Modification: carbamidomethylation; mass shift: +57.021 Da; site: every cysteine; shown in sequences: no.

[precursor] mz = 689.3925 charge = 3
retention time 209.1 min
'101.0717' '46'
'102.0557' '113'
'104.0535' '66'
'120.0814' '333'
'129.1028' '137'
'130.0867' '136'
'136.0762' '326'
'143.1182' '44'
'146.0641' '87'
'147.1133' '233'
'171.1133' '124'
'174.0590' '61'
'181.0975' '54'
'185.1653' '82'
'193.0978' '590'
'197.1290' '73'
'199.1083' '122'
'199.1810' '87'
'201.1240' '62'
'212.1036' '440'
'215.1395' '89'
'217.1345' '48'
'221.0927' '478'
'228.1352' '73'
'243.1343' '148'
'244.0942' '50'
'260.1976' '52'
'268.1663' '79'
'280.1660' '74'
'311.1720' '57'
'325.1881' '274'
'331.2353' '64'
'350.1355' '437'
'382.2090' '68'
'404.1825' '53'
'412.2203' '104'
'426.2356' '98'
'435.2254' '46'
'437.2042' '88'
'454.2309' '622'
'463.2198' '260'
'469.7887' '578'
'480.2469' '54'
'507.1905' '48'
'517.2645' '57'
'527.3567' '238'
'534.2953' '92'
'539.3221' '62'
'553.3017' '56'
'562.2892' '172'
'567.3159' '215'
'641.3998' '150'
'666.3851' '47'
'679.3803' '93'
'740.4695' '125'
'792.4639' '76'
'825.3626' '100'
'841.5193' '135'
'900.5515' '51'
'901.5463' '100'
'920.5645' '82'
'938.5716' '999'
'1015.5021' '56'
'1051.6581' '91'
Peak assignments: 147.1133 is y1 +K, 260.1976 is y2 +I, 331.2353 is y3 +A, 527.3567 is y5 +PV, 641.3998 is y6 +N, 740.4695 is y7 +V, 841.5193 is y8 +T, 938.5716 is y9 +P, 469.7887 is y9++, 1051.6581 is y10 +I, 221.0927 is b2 +GY, 350.1355 is b3 +E, 463.2198 is b4 +L, 562.2892 is b5 +V, 129.1028 is y1-H2O, 130.0867 is y1-NH3, 920.5645 is y9-H2O, 193.0978 is a2, 435.2254 is a4, 534.2953 is a5, 143.1182 is internal VA-CO, 171.1133 is internal VA, 181.0975 is internal PT-H2O, 197.1290 is internal VP, 199.1083 is internal PT, 201.1240 is internal TV, 212.1036 is internal PN, 215.1395 is internal EL-CO, 228.1352 is internal NL, 243.1343 is internal EL, 268.1663 is internal PVA, 311.1720 is internal VPN, 325.1881 is internal PNL, 382.2090 is internal NPVA, 412.2203 is internal PTVN, 454.2309 is internal PNLE, 567.3159 is internal PNLEI, 102.0557 is immonium E, 136.0762 is immonium Y
Top hit: GYELVPNLEIPTVNPVAIK, 99%
Precursor mass error: +4.7 ppm
Bonds covered: 13 of 18
Protein's organism: Homo sapiens

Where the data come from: Sample organism: Homo sapiens. Experimental condition: material: colorectal tissue, microdissected cells (FFPE); clinical group: normal mucosa. Proteins were proteolysed with trypsin. Spectra were acquired by HCD fragmentation.